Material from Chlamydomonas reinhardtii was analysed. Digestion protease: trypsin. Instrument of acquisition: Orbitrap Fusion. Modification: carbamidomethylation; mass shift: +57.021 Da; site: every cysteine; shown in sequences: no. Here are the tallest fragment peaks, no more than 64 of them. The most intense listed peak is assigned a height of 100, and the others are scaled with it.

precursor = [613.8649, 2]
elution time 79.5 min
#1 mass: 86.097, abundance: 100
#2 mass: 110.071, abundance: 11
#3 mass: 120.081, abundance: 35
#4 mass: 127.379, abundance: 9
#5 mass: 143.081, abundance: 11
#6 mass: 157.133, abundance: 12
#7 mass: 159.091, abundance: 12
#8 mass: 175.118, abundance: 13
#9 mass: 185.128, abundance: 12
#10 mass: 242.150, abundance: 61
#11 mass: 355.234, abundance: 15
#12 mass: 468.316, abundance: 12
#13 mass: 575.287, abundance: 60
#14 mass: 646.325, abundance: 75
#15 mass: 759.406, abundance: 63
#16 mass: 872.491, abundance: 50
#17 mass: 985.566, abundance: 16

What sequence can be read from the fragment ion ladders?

With m/z 613.8649 and charge 2+, the precursor has a neutral mass of 1225.715 Da.

The y series goes from the C-terminus, and its starting value is water plus a proton (19.018):
y1 175.118: +156.100 = R
y 575.287: +400.169 = a gap of unknown composition
y 646.325: +71.038 = A
y 759.406: +113.081 = L/I
y 872.491: +113.085 = L/I
y 985.566: +113.075 = L/I
Last y -> MH+ (whole peptide): 241.16 = a gap that may be L/I + Q (this step gives no order)

From a start of one proton (1.007), the b ions read from the N-terminal end:
b2 143.081: +142.074 = a gap consistent with A + A
b3 242.150: +99.069 = V
b4 355.234: +113.084 = L/I
b5 468.316: +113.082 = L/I

Partial sequence: <142.074>VLLLA<400.169>R. L = Leu or Ile.

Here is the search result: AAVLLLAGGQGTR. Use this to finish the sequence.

AA weighs 142.074, for the gap of 142.074.
GGQGT weighs 400.171, for the gap of 400.169.
The whole peptide comes to 1225.714 Da, against 1225.715 measured.

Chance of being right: 0.99
Peak labels: 175.118 = y1, 575.287 = y6, 646.325 = y7, 759.406 = y8, 872.491 = y9, 985.566 = y10, 143.081 = b2, 242.150 = b3, 355.234 = b4, 468.316 = b5, 157.133 = internal-LA-CO, 185.128 = internal-LA, 86.097 = imm. L/I